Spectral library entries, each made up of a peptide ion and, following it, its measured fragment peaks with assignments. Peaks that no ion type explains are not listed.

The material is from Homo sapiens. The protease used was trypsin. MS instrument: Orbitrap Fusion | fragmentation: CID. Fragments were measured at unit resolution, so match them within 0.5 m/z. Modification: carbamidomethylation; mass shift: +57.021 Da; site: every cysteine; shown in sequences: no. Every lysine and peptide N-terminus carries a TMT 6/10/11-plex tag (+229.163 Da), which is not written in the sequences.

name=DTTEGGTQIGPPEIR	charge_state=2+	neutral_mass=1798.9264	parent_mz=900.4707
Mass Abund assignment
288.25 318 y2
345.15 380 b1
446.23 124 b2
547.30 220 b3
594.29 138 y5-NH3
611.43 462 y5
612.32 78 y5 M+1
648.37 146 a4
651.41 287 y6-NH3
668.39 799 y6
669.42 101 y6 M+1
676.36 609 b4
733.40 217 b5
781.47 308 y7
790.34 91 b6
873.50 90 b7-H2O
891.56 764 precursor-H2O^2+
909.62 137 y8
991.54 83 a8
1001.49 134 b8-H2O
1010.56 123 y9
1019.49 813 b8
1020.36 227 b8 M+1
1067.70 190 y10
1124.61 1000 y11
1125.62 208 y11 M+1
1132.60 814 b9
1133.50 113 b9 M+1
1172.67 86 b10-NH3
1189.60 694 b10
1190.61 89 b10 M+1
1253.67 269 y12
1354.66 289 y13
1455.78 536 y14
1512.75 381 b13
1625.85 187 b14
Match confidence: 0.99

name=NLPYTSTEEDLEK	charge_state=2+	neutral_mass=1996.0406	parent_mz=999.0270
Mass Abund assignment
344.11 473 b1
376.25 253 y1
429.34 201 a2
457.25 600 b2
505.24 109 y2
618.40 504 y3
717.48 176 b4
733.37 219 y4
818.57 132 b5 or y12-H2O^2+
862.44 175 y5
905.45 117 b6
990.15 664 precursor-H2O^2+
1092.55 163 y7
1179.68 116 y8
1264.58 113 b9
1280.65 206 y9
1379.70 266 b10
1540.79 1000 y11
1621.87 129 b12
1653.96 177 y12
Match confidence: 0.99

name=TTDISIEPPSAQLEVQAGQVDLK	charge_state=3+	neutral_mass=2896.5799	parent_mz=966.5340
Mass Abund assignment
376.23 144 y1
489.33 194 y2
604.47 329 y3
605.43 72 y3 M+1
660.28 124 b4
703.45 221 y4
831.48 85 y5
860.41 253 b6
861.51 83 b6 M+1
888.56 556 y6
889.47 195 y6 M+1
906.08 125 b15^2+
955.29 293 y16^2+
959.65 113 y7
989.53 1000 b7
990.50 319 b7 M+1
1005.74 934 b17^2+
1076.04 62 y18^2+
1087.68 128 y8
1147.84 469 b20^2+
1205.59 107 b21^2+
1261.98 142 b22^2+
Match confidence: 0.99